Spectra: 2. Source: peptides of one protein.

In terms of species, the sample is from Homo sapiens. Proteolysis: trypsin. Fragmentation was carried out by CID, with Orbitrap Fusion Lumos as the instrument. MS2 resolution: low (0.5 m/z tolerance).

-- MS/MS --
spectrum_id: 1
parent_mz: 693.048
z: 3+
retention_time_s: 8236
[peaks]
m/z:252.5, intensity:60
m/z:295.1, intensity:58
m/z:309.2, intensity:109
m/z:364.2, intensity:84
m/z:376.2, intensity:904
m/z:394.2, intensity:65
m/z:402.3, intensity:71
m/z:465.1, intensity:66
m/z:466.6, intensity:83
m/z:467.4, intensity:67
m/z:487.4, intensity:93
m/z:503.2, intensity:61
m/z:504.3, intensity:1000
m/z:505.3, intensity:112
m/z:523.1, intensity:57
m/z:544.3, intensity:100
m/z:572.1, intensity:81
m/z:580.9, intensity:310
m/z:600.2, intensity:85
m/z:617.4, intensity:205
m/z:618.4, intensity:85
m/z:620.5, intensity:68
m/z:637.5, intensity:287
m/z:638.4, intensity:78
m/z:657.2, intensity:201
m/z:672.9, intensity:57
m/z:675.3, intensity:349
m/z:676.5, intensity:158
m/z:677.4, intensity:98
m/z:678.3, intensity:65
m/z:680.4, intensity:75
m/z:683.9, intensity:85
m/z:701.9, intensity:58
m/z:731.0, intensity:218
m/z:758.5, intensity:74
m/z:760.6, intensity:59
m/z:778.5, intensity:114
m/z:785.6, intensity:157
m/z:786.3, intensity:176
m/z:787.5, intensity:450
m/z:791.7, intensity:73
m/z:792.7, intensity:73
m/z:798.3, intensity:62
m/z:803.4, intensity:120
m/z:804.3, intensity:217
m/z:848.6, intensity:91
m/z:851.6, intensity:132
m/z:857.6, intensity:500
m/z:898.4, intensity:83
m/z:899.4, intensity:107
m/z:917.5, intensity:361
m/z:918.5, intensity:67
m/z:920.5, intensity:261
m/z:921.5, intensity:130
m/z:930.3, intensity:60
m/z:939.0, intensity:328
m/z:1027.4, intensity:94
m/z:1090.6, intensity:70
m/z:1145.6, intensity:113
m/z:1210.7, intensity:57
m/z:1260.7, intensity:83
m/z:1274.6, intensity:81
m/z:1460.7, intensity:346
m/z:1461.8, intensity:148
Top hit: SIYPTLEIDIEGELQK[TMT6plex], 99%
Peak labels: y1+ +K[TMT6plex] 376.2; y2+ +Q 504.3; y3+ +L 617.4; y3++ 309.2; y5+ +GE 803.4; y5++ 402.3; y8++ +DIE 580.9; y9++ +I 637.5; y10++ +E 701.9; y11++ +L 758.5; y13++ +PT 857.6; y14++ +Y 939.0; b3+ +SIY 364.2; b6+ +PTL 675.3; b7+ +E 804.3; b8+ +I 917.5; b10+ +DI 1145.6; b11+ +E 1274.6; b13+ +GE 1460.7; b13++ 731.0; b14++ +L 787.5; b15++ +Q 851.6; y13-H2O++ 848.6; b5-H2O+ 544.3; b8-H2O+ 899.4; b14-H2O++ 778.5; b12-H2O++ or b6-H2O+ 657.2; y2+ iso1 505.3; y3+ iso1 618.4; b8+ iso1 918.5; b13+ iso1 1461.8

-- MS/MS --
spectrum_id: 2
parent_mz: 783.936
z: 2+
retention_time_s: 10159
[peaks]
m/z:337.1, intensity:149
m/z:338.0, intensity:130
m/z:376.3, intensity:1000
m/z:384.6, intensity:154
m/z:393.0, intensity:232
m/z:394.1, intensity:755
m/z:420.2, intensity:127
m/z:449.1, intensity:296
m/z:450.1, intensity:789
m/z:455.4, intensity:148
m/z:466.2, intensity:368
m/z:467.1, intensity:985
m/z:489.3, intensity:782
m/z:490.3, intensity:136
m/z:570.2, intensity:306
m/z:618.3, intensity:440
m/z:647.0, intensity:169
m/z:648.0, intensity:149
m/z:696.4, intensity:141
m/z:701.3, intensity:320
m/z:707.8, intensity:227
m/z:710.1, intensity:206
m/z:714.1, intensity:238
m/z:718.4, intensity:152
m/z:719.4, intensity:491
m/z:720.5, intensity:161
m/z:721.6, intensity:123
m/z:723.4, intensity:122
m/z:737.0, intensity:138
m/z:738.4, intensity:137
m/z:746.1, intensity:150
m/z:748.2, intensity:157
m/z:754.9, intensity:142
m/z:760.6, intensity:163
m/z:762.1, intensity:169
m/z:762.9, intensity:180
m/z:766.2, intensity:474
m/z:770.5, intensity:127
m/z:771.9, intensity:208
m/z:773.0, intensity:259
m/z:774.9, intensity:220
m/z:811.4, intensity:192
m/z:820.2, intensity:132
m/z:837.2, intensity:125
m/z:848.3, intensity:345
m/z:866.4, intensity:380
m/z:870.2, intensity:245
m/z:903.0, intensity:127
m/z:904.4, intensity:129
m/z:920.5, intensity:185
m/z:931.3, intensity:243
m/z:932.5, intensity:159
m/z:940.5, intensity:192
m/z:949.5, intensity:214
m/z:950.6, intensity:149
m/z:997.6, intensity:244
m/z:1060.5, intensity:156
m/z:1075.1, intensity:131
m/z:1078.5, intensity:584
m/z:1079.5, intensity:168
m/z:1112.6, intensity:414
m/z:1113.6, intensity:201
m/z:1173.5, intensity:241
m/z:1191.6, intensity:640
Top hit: LDILDMFTEIK[TMT6plex], 99%
Peak labels: y1+ +K[TMT6plex] 376.3; y2+ +I 489.3; y3+ +E 618.3; y4+ +T 719.4; y5+ +F 866.4; y6+ +M 997.6; y7+ +D 1112.6; b4+ 455.4; b5+ +D 570.2; b6+ +M 701.3; b7+ +F 848.3; b8+ +T 949.5; b9+ +E 1078.5; b10+ +I 1191.6; b8-H2O+ 931.3; b9-H2O+ 1060.5; b10-H2O+ 1173.5; p-H2O++ 774.9; y2+ iso1 490.3; y4+ iso1 720.5; b8+ iso1 950.6; b9+ iso1 1079.5; y7+ iso1 1113.6

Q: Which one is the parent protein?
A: Adenylosuccinate synthetase isozyme 2 (ADSS2, P30520).

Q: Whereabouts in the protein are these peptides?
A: SIYPTLEIDIEGELQK (204-219), LDILDMFTEIK (363-373).

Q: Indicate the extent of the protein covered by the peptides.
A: The coverage comes to 27 of 456 residues, or 6%.